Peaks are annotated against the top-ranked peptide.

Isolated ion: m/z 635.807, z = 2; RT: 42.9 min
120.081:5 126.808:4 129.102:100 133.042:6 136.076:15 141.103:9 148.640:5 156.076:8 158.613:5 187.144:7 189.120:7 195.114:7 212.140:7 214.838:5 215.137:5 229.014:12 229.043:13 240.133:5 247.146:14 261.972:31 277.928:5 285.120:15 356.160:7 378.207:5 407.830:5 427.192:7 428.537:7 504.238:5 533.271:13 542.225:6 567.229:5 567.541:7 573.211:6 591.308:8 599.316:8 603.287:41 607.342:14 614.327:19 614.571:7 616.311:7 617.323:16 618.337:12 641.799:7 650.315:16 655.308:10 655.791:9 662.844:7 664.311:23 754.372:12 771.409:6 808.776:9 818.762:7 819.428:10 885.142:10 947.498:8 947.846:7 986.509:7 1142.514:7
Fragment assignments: y2 (285.120), y7 (754.372), y6 (655.308), y4 (427.192), y10 (1142.514), y3 (356.160), b9 (986.509), b5 (616.311), y5 (542.225), immonium C(cam) (133.042)
Best candidate: KC[Carbamidomethyl]DLVLDAAHE
ID confidence: good
Modified residues: carbamidomethylation on C2 | Formula: C53H87N15O19S | Protein match: Ataxin-2 (ATXN2, Q99700) | Location: 300-310 | Protein's organism: Homo sapiens | Precursor neutral mass: 1269.599 Da | Order not shown by the fragments: C2-L4, H10-E11

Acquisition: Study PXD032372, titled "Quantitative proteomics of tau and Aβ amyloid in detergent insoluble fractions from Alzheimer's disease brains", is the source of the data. Sample origin: Homo sapiens. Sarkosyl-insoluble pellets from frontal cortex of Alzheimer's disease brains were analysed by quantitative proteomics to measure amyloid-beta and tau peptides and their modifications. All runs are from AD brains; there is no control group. Sample conditions: material: frontal cortex; clinical group: Alzheimer's disease. The sample was digested using Lys-N. The peptide ions were fragmented by HCD; the mass spectrometer was Orbitrap Eclipse.